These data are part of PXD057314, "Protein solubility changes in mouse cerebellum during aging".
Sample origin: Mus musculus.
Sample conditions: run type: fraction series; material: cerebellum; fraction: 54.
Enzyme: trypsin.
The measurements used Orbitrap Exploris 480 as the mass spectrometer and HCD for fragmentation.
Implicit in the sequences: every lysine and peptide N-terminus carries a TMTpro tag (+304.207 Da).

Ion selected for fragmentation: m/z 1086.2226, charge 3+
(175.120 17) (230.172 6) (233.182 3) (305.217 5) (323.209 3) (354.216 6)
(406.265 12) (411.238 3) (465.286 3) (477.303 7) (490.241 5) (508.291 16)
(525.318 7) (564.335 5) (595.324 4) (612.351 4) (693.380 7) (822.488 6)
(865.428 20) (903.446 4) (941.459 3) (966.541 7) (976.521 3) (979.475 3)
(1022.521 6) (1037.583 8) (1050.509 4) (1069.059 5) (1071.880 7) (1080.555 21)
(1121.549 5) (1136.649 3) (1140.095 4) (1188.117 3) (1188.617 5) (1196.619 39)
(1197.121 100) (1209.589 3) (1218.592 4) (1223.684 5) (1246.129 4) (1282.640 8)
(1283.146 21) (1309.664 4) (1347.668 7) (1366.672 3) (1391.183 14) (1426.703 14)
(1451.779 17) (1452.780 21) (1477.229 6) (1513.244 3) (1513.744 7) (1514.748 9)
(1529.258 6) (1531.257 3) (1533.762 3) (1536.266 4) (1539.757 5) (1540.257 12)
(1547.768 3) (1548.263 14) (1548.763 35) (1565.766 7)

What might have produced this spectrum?
TASEGDGGAAGGAGTAGGRPMSVAGSPLSPGPVR (prob. 0.99)

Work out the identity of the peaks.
{"y1": 175.120, "tag ion": 305.217, "y3-NH3": 354.216, "b1": 406.265, "y4-NH3": 411.238, "b2": 477.303, "y5-NH3": 508.291, "y5": 525.318, "b3": 564.335, "y6-NH3": 595.324, "y6": 612.351, "b4": 693.380, "y8": 822.488, "b6": 865.428, "b19(2+)": 903.446, "y10": 966.541, "b8": 979.475, "a9": 1022.521, "y11": 1037.583, "b9": 1050.509, "precursor-NH3(3+)": 1080.555, "b10": 1121.549, "y12": 1136.649, "y28(2+)": 1196.619, "y28(2+) isotope": 1197.121, "y13": 1223.684, "y30(2+)": 1282.640, "y30(2+) isotope": 1283.146, "b29(2+)": 1366.672, "y15": 1451.779, "y15 isotope": 1452.780}

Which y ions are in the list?
y1, y5, y6, y8, y10, y11, y12, y13, y15, y28 and y30.

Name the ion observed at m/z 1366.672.
m/z 1366.672 is identified as b29(2+), representing the first 29 residues (TASEGDGGAAGGAGTAGGRPMSVAGSPLS), charge 2+.

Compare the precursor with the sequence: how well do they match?
The m/z calculates to 1086.2148, so the error is +7.1 ppm.